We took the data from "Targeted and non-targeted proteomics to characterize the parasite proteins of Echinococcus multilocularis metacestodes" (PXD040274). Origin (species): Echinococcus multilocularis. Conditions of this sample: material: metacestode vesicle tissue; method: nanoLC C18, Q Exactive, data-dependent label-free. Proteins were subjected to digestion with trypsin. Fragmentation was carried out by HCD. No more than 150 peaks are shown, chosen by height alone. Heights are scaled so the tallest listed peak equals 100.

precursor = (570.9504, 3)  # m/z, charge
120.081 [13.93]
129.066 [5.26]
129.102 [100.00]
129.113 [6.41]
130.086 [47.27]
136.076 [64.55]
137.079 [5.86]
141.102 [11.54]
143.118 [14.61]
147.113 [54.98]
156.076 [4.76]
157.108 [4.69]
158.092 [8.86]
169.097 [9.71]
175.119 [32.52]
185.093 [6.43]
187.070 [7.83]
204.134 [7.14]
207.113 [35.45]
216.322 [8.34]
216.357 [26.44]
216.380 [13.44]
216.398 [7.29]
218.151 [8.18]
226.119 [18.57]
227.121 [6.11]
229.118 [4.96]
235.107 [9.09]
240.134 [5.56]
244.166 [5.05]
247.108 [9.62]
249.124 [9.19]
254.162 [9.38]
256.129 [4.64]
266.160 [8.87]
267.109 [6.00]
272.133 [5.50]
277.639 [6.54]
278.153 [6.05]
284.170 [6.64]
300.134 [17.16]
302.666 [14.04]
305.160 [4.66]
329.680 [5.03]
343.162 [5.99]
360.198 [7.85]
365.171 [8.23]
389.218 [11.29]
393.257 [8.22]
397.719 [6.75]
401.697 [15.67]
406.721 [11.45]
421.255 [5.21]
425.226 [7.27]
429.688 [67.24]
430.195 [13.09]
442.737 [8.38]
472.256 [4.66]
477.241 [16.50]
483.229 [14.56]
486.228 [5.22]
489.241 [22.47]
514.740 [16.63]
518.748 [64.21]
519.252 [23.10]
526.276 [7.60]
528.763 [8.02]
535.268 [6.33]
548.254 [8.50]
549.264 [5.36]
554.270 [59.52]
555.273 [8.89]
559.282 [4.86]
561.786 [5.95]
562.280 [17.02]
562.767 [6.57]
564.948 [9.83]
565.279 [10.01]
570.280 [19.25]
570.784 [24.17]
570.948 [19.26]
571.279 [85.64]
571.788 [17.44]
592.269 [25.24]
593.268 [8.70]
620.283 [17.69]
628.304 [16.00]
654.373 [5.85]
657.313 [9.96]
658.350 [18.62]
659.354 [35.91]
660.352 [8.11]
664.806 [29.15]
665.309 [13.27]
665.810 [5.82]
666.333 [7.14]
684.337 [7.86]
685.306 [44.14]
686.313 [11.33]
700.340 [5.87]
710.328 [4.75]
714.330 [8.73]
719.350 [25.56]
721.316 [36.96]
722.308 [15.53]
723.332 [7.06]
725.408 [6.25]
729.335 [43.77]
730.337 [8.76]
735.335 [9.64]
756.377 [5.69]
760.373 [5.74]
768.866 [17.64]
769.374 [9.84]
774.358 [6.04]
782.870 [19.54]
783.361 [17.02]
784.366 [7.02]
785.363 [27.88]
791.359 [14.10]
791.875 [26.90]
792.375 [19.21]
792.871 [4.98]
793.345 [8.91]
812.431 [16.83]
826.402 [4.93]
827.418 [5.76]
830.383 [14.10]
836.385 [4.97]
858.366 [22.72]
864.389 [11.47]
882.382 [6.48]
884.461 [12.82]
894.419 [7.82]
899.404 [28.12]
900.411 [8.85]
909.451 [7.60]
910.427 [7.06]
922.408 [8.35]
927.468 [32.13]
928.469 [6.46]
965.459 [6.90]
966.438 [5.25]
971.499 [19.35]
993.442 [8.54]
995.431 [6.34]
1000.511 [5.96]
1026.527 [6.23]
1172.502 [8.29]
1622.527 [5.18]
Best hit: RPGNEMVN[+0.9840]SADRVHK, 0.98
Chemical formula: C69H115N25O24S; Monoisotopic mass: 1709.8268 Da; Explained intensity: 33%; Cleavages seen: 12 of 14; From protein: Ubiquitin protein ligase BRE1 (EmuJ_000836300, A0A068YBV6); Position in protein: 92-106; Order not shown by the fragments: R1-P2, G3-N4
Identified fragments:
129.102: y1-H2O
129.113: a1
130.086: y1-NH3
147.113: y1
254.162: b2
266.160: y2-H2O
277.639: b5 2+
284.170: y2
343.162: b6 2+
397.719: y7-H2O 2+
406.721: y7 2+
425.226: b4
526.276: a5
554.270: b5
555.273: b5 isotope
564.948: parent-H2O 3+
565.279: parent-H2O 3+ isotope
570.948: parent 3+
654.373: y5
657.313: a6
664.806: b12 2+
665.309: b12 2+ isotope
665.810: b12 2+ 2nd isotope
685.306: b6
686.313: b6 isotope
714.330: b13 2+
725.408: y6
729.335: y13 2+
768.866: y14-H2O 2+
769.374: y14-H2O 2+ isotope
774.358: b14-NH3 2+
782.870: b14 2+
812.431: y7
882.382: b8-NH3
899.404: b8
900.411: b8 isotope
909.451: y8-H2O
910.427: y8-NH3
927.468: y8
928.469: y8 isotope
1026.527: y9
1172.502: b11